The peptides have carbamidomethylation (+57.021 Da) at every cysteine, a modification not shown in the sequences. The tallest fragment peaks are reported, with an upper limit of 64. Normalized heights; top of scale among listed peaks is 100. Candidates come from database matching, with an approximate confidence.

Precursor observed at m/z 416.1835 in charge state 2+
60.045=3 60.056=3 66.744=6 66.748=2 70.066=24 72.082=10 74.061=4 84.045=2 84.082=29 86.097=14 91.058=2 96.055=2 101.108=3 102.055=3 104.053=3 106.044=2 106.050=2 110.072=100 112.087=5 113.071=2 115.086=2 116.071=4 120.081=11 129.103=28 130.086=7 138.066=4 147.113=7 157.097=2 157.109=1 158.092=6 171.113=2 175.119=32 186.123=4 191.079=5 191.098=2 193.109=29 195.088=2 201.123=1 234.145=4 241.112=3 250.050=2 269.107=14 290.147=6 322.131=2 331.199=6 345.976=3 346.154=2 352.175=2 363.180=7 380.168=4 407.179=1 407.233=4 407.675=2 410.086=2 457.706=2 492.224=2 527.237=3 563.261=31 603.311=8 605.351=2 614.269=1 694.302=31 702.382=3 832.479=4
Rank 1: HMAEGMR [confident]
Molecular formula: C32H54N12O10S2 | Explained intensity: 48% | Backbone bonds with an ion: 5 of 6 | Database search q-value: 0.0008 | From protein: Kynurenine formamidase (kynB, A0ABY3YT93) | Precursor neutral mass: 830.352 Da | Order not fixed by the main ion series: G5-M6
Fragment assignments: 175.119 (y1), 363.180 (y3), 492.224 (y4), 563.261 (y5), 694.302 (y6), 269.107 (b2), 157.109 (y1-H2O), 158.092 (y1-NH3), 346.154 (y3-NH3), 322.131 (b3-H2O), 241.112 (a2), 407.179 (precursor-H2O++), 407.675 (precursor-NH3++), 84.045 (imm E-H2O), 102.055 (imm E), 104.053 (imm M), 110.072 (imm H), 112.087 (imm R-NH3)

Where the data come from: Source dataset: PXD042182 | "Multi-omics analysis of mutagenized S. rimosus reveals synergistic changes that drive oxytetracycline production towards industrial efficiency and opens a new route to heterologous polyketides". The sample under study is from Streptomyces rimosus subsp. rimosus. Sample conditions: material: cells. Proteolysis was carried out with trypsin. Note that the instrument was Q Exactive HF. Fragments with a clear isotope pattern were recalculated as singly charged ions.